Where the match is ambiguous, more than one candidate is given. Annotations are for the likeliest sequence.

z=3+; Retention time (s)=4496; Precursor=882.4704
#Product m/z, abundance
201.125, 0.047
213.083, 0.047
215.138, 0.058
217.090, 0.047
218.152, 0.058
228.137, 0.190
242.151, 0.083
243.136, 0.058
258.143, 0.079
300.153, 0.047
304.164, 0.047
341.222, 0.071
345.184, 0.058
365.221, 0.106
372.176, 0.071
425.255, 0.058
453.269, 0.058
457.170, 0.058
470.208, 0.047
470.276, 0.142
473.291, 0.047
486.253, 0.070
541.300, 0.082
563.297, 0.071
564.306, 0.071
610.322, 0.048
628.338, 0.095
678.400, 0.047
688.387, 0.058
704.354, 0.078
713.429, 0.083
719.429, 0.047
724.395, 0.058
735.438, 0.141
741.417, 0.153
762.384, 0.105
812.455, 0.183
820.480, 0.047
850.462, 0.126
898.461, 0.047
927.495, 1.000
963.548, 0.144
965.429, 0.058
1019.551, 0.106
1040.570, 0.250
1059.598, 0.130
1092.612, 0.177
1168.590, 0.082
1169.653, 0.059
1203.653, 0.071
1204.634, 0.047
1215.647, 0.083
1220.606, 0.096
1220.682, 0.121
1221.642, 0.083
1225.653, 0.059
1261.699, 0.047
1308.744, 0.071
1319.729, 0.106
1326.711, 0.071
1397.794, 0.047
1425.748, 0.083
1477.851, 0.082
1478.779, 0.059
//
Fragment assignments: y2-NH3 = 201.13, y2 = 218.15, internal-LQ = 242.15, internal-GTV = 258.14, internal-LAD = 300.15, y3 = 365.22, b4 = 470.28, b5 = 541.30, b6-H2O = 610.32, b6 = 628.34, a7 = 713.43, b7-NH3 = 724.40, y7 = 735.44, b7 = 741.42, b8 = 812.46, y8 = 850.46, b9 = 927.50, y9 = 963.55, b10 = 1040.57, y10 = 1092.61, b12 = 1225.65, y12 = 1319.73, b13 = 1326.71, b14 = 1425.75
Call: RALEASLADLQGTVQELDSGLIFAK, 99%
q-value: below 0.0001
Precursor neutral mass: 2644.389 Da
Order not shown by the fragments: R1-E4, Q11-G12, S19-I22, A24-K25

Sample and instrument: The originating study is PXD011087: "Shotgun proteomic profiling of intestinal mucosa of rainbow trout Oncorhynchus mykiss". Taxon: Oncorhynchus mykiss. Sample conditions: material: posterior intestinal mucosa; treatment: Yersinia ruckeri biotype 1 (CSF007-82) bath exposure; time: 3 days post exposure; extract: FASP tryptic digest. Digestion protease: trypsin. Recorded on TripleTOF 5600.